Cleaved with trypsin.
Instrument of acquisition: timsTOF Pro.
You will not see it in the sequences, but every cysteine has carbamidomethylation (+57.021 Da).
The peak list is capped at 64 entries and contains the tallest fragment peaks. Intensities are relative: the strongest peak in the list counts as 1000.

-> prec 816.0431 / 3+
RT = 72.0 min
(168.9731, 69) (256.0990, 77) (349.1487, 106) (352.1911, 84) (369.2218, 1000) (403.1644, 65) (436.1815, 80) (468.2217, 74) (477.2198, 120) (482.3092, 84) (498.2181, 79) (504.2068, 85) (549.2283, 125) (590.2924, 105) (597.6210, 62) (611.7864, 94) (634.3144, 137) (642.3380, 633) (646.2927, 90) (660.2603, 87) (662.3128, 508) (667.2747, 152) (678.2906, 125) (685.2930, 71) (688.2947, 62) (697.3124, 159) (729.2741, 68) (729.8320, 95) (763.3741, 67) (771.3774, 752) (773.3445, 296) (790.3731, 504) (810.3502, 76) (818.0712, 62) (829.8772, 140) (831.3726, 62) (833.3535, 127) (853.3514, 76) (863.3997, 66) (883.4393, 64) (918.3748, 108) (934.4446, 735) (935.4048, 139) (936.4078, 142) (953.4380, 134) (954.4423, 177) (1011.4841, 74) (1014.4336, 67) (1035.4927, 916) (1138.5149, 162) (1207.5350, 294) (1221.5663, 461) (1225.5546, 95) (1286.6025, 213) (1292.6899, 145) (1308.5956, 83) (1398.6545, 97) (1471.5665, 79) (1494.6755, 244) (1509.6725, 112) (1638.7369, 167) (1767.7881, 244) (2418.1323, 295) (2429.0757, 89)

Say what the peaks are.
369.2218 is y3, 482.3092 is y4, 642.3380 is y5, 771.3774 is y6, 934.4446 is y7, 1035.4927 is y8, 1221.5663 is y9, 1308.5956 is y10, 549.2283 is b5, 662.3128 is b6, 790.3731 is b7, 953.4380 is b8, 1138.5149 is b10, 1225.5546 is b11, 352.1911 is y3-NH3, 646.2927 is y10-NH3(2+), 1638.7369 is y13-H2O, 1767.7881 is y14-NH3, 403.1644 is b4-NH3, 773.3445 is b7-NH3, 936.4078 is b8-NH3, 1207.5350 is b11-H2O, 1494.6755 is b13-H2O, 634.3144 is a6, 349.1487 is int QYG, 436.1815 is int YGQS

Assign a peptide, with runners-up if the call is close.
  FTGNEIQYGQSWTYECLPPR, confident, 99%